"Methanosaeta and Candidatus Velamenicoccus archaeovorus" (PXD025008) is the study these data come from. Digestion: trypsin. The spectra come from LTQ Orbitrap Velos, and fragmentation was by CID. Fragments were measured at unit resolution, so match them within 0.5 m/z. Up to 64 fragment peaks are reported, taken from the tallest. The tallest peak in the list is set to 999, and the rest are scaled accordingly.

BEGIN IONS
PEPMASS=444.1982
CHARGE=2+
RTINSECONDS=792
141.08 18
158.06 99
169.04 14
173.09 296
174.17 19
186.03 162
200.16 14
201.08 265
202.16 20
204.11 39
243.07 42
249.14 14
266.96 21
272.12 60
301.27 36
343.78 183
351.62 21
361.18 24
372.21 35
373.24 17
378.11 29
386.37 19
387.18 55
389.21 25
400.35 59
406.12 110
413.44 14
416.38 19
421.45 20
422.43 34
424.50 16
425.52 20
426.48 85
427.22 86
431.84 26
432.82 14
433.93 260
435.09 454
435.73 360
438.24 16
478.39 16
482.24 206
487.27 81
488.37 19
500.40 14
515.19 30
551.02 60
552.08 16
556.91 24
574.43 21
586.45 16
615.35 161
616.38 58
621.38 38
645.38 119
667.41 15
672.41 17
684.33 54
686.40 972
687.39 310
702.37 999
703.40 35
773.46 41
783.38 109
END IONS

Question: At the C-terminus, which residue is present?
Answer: Lysine, K.

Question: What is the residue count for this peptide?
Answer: 8 residues long.

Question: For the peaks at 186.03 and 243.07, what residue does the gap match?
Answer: That is a gap of 57.04, so it matches glycine (G) (residue mass 57.02).

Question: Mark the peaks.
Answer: 204.11 -> y2, 482.24 -> y4, 645.38 -> y5, 702.37 -> y6, 773.46 -> y7, 387.18 -> y7 2+, 186.03 -> b2, 243.07 -> b3, 406.12 -> b4, 301.27 -> y3-H2O, 389.21 -> b4-NH3, 158.06 -> a2, 435.09 -> precursor-H2O 2+, 703.40 -> y6 M+1

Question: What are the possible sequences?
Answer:
1. NAGYYDGK (prob. 0.99)

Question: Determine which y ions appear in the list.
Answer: y2, y4, y5, y6 and y7.

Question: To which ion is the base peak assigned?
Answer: m/z: 702.37 | Ion: y6 | Description: the last 6 residues (GYYDGK), charge 1+